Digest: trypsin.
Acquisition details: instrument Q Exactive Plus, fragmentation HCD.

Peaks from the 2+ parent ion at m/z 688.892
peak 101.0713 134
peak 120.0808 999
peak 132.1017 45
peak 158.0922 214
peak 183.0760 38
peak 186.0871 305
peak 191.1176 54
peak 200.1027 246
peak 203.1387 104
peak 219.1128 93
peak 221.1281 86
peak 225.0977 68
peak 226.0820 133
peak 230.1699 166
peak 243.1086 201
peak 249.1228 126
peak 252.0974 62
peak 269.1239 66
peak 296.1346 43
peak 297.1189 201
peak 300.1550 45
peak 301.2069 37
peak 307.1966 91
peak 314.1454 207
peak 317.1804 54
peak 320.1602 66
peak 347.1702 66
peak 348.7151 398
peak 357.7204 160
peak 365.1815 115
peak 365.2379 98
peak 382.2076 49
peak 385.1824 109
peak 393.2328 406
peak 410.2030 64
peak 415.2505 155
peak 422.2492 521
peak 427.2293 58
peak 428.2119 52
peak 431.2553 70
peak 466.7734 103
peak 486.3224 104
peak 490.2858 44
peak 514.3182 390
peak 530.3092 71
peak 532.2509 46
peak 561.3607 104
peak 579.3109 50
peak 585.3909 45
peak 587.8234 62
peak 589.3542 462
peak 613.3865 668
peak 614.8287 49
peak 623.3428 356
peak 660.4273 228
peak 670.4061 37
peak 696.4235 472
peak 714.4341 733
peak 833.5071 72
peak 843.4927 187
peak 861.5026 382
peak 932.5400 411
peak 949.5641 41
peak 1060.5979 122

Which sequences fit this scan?
[TMT6plex]-ANVVTFAQNAL (very high)

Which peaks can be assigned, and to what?
immonium F	120.0808
b5	714.4341
b4	613.3865
b5-H2O	696.4235
b7	932.5400
b3	514.3182
b6	861.5026
int NA	186.0871
int AQ	200.1027
int NA-CO	158.0922
int AQN	314.1454
int QN	243.1086
b6-H2O	843.4927
intact tag	230.1699
b2	415.2505
immonium Q	101.0713
int TF	249.1228
b8	1060.5979
int AQNA	385.1824
a3	486.3224
y2	203.1387
int FA	219.1128
int TF-CO	221.1281
a6	833.5071
int FAQ	347.1702
int TFA	320.1602
y4-H2O	427.2293
y3	317.1804
int FA-CO	191.1176
y4-NH3	428.2119
y1	132.1017
y3-NH3	300.1550
a4	585.3909
b1	301.2069

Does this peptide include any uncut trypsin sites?
Zero missed sites.